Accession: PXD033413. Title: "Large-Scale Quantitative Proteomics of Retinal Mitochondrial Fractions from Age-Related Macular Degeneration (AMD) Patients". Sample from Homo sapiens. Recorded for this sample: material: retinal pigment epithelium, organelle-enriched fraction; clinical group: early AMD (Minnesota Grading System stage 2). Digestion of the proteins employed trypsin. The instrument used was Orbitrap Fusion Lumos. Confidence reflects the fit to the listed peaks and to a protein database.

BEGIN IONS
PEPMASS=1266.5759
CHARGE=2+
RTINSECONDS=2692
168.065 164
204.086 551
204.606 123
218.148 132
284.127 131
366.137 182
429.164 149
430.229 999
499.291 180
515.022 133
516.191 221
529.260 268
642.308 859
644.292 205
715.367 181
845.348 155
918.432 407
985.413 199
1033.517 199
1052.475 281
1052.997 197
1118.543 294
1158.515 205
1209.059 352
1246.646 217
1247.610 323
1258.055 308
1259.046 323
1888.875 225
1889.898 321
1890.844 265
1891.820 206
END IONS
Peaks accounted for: 218.148: y2, 430.229: y4, 642.308: y6, 1118.543: y10, 1246.646: y11, 1888.875: y16, 1209.059: y21^2+, 429.164: b4, 516.191: b5, 644.292: b6, 985.413: b9, 1890.844: b16, 1258.055: precursor-NH3^2+, 529.260: internal-PTDSK
Proposed peptide: DPTDSKPEDWDKPEHIPDPDAK
Reliability: 90%
Modified residues: none | Elemental formula: C110H162N28O41 | Error: -3.2 ppm | Share of listed intensity explained: 52% | Backbone bonds with an ion: 10 of 21 | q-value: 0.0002 | Taxon: Homo sapiens | Measured neutral mass: 2531.137 Da | Termini: one end was not made by the enzyme | Order not fixed by the main ion series: P2-D4, P7-D9, W10-D11, P13-I16, P17-D18, P19-D20, A21-K22